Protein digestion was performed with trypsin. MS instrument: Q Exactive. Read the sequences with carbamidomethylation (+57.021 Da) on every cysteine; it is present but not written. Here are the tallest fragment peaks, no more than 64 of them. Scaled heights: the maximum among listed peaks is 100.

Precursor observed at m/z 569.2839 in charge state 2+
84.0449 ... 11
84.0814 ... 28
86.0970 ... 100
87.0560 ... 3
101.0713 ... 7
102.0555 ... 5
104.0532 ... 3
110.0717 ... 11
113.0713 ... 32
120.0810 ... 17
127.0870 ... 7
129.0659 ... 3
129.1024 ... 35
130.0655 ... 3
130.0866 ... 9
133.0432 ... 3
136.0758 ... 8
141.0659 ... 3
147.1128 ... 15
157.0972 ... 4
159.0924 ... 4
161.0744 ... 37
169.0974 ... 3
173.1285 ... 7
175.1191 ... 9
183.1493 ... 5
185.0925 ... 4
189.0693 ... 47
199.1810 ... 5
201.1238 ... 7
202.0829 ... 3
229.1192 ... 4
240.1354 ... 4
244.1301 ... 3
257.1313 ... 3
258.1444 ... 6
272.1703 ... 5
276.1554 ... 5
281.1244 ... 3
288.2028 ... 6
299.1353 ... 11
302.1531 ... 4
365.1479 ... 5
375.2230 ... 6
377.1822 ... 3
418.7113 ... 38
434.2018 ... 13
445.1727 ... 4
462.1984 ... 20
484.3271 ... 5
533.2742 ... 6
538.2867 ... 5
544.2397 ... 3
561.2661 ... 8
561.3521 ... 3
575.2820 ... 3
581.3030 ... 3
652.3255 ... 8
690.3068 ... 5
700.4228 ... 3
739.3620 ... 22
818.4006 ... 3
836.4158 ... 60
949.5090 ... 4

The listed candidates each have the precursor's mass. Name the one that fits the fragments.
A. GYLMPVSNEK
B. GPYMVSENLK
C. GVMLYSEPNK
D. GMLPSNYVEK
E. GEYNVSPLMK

Selected: D, GMLPSNYVEK. Matches (b and y ions) = 2 for A, 1 for B, 2 for C, 10 for D and 1 for E.

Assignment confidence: near certain
Marked peaks: y1 = 147.1128 | y2 = 276.1554 | y3 = 375.2230 | y4 = 538.2867 | y5 = 652.3255 | y6 = 739.3620 | y7 = 836.4158 | y7(2+) = 418.7113 | b2 = 189.0693 | b3 = 302.1531 | y1-H2O = 129.1024 | y1-NH3 = 130.0866 | y2-H2O = 258.1444 | y7-H2O = 818.4006 | a2 = 161.0744 | int PS-CO = 157.0972 | int PS = 185.0925 | int VE-CO = 201.1238 | int SN = 202.0829 | int VE = 229.1192 | int PSN-H2O = 281.1244 | int PSN = 299.1353 | int SNY = 365.1479 | int NYV = 377.1822 | int PSNY = 462.1984 | int PSNYV = 561.2661 | int PSNYVE = 690.3068 | imm(E-H2O) = 84.0449 | imm(K-NH3) = 84.0814 | imm(L/I) = 86.0970 | imm(N) = 87.0560 | imm(E) = 102.0555 | imm(M) = 104.0532 | imm(Y) = 136.0758